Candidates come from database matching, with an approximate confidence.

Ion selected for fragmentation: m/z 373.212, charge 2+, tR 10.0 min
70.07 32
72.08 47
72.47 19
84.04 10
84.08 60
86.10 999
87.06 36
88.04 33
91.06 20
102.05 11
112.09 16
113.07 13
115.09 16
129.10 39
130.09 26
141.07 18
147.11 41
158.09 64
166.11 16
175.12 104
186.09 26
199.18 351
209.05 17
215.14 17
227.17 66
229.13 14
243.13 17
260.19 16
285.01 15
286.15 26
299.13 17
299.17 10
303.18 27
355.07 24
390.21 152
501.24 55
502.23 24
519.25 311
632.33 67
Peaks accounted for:
ion	m/z
Imm-L/I	86.10
a2	199.18
y5	519.25
y4	390.21
y1	175.12
y6	632.33
b2	227.17
y1-17	158.09
y5-18	501.24
y3	303.18
y3-17	286.15
int LE-28	215.14
int LE	243.13
Imm-R-17	112.09
y2-17	229.13
Imm-E	102.05
Imm-E-18	84.04
What it could be:
#1 LLESGAR - 98%
Modified residues: none; Elemental formula: C31H56N10O11; Calculated mass: 744.4130 Da; Share of listed intensity explained: 80%; Protein: precorrin-2 dehydrogenase (NITMOv2_1745, A0A0K2GB39); Organism: Nitrospira moscoviensis; Neutral mass: 744.409 Da

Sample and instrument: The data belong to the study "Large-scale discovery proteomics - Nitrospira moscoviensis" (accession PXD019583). The sample was taken from Nitrospira moscoviensis. Experimental condition: run type: fraction series; strain: M-1; genome: NZ_CP011801.1; material: cells; medium: NOB mineral salts medium with nitrite; setting: membrane bioreactor, steady state; extract: soluble protein fraction, high pH reversed-phase fractionated; fraction: high pH fraction 2. The sample was digested using trypsin. Run on Q Exactive.